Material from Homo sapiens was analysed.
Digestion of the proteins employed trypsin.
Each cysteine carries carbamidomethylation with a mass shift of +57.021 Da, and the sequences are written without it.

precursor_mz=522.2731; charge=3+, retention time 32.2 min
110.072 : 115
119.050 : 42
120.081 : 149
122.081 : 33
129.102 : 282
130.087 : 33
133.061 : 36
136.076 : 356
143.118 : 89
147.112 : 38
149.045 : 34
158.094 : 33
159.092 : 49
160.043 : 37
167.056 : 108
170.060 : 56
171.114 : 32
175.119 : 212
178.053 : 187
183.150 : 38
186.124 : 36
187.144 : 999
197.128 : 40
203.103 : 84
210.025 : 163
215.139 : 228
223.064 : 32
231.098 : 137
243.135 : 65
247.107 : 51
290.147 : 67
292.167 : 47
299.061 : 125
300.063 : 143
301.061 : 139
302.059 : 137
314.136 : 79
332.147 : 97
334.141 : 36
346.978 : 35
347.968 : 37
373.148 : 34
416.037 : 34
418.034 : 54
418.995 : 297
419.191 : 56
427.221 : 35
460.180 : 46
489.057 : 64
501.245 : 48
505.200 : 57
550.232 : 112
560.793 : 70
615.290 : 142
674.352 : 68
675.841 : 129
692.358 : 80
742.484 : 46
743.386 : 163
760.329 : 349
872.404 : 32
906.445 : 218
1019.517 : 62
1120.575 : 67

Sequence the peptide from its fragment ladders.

Given a precursor m/z of 522.2731 and a charge of 3+, the neutral mass equals 1563.797 Da.

From the C-terminus, the y series, with water plus one proton (19.018) as its origin:
y1 175.119: +156.101 = R
y3 501.245: +326.126 = a gap consistent with Y + Y
y4 615.290: +114.045 = N
y5 743.386: +128.096 = K
y6 906.445: +163.059 = Y
y7 1019.517: +113.072 = L/I
y8 1120.575: +101.058 = T
MH+ - last y ion: 444.23 = unidentified residues

Result: (444.23 Da)TLYKN(326.126 Da)R, incomplete where a mass is shown. L stands for leucine or isoleucine, which have the same mass.

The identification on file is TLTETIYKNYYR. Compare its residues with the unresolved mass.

TLTE accounts for the 444.23 gap (calc. 444.222).
YY accounts for the 326.126 gap (calc. 326.127).
Total: 1563.793 Da calculated, 1563.797 Da from the precursor.

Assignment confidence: very high, 99%
Interpreted peaks: {"Imm-Y": 136.08, "y1-NH3": 158.09, "y1": 175.12, "a2": 187.14, "b2-H2O": 197.13, "internal TE-CO": 203.10, "b2": 215.14, "internal TE": 231.10, "internal YK": 292.17, "internal TET-H2O": 314.14, "internal TET": 332.15, "b4-H2O": 427.22, "y3": 501.25, "y8²⁺": 560.79, "y4": 615.29, "y10²⁺": 675.84, "y5": 743.39, "y6": 906.45, "y7": 1019.52, "y8": 1120.58}